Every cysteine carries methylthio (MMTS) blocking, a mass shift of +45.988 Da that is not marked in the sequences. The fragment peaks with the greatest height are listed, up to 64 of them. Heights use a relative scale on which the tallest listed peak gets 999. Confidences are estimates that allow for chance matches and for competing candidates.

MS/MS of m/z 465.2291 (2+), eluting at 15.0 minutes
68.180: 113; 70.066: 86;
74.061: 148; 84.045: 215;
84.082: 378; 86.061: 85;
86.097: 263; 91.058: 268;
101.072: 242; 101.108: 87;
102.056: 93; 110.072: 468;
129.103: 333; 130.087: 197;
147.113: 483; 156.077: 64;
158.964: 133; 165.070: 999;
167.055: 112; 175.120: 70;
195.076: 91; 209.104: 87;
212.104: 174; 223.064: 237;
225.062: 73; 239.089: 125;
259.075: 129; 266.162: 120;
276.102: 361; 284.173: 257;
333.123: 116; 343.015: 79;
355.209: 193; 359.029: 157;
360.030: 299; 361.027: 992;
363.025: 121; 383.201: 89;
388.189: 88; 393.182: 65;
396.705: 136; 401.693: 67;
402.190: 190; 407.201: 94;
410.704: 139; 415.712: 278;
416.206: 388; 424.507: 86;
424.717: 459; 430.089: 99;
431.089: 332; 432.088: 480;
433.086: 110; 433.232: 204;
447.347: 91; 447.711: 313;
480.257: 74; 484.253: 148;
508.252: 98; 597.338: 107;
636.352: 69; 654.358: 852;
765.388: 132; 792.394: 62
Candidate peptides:
- M[+15.9949]QGLEAHK - 99%
Elemental formula: C38H64N12O13S | Monoisotopic mass: 928.4437 Da | Error: -0.0 ppm | Bonds covered: 6 of 7 | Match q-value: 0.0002 | Taxon: Homo sapiens
Peak assignments: 147.113 [y1 +K]; 284.173 [y2 +H]; 355.209 [y3 +A]; 484.253 [y4 +E]; 597.338 [y5 +L]; 654.358 [y6 +G]; 276.102 [b2 +M[+15.9949]Q]; 333.123 [b3 +G]; 129.103 [y1-H2O]; 130.087 [y1-NH3]; 266.162 [y2-H2O]; 636.352 [y6-H2O]; 765.388 [y7-NH3]; 383.201 [y7-NH3++]; 212.104 [b2-CH4SO]; 259.075 [b2-NH3]; 433.232 [parent-CH4SO++]; 84.045 [imm E-H2O]; 84.082 [imm K-NH3]; 86.097 [imm L/I]; 101.072 [imm Q]; 101.108 [imm K]; 102.056 [imm E]; 110.072 [imm H]

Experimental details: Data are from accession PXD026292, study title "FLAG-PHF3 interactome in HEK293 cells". Taxon: Homo sapiens. Sample conditions: strain: HEK293T; material: cells (anti-FLAG immunoprecipitate); time: 48 h after transfection. Digested with trypsin. Fragmentation: HCD; instrument: Q Exactive.